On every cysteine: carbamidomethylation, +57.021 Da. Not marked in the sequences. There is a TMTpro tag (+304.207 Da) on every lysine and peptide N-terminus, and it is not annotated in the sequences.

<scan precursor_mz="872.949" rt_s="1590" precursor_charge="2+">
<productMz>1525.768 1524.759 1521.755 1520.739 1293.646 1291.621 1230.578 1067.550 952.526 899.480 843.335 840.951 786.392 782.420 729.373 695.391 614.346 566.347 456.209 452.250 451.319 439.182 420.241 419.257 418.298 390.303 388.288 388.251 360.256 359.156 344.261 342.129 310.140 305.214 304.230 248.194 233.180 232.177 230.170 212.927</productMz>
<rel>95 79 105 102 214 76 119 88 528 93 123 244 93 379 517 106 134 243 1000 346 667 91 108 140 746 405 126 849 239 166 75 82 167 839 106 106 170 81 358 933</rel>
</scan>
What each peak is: 451.319 -> y1 +K; 566.347 -> y2 +D; 695.391 -> y3 +E; 782.420 -> y4 +S; 952.526 -> y6 +GL; 1067.550 -> y7 +D; 1293.646 -> y9 +PE; 452.250 -> b1 +M(ox); 614.346 -> b3-CH4SO; 729.373 -> b4-CH4SO; 786.392 -> b5-CH4SO; 899.480 -> b6-CH4SO; 1230.578 -> b9-CH4SO; 840.951 -> precursor-CH4SO^2+; 342.129 -> int(PED); 305.214 -> tag ion
Matches:
- M(ox)PEDGLSEDK: confident
Modifications: oxidation on M1
Chemical formula: C61[13C]14H123N13[15N]4O27S
Bond coverage: 7 of 9
From protein: Non-muscle caldesmon (Cald1, Q62736)
Species: Rattus norvegicus

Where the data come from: Species of origin: Rattus norvegicus. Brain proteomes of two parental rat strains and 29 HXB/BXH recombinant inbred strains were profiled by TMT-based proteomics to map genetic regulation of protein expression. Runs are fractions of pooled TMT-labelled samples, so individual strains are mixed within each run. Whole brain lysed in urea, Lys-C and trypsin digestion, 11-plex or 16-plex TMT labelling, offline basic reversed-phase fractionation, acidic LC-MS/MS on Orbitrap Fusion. Sample conditions: material: whole brain. Protease used: trypsin. Acquisition details: instrument Orbitrap Fusion, fragmentation HCD.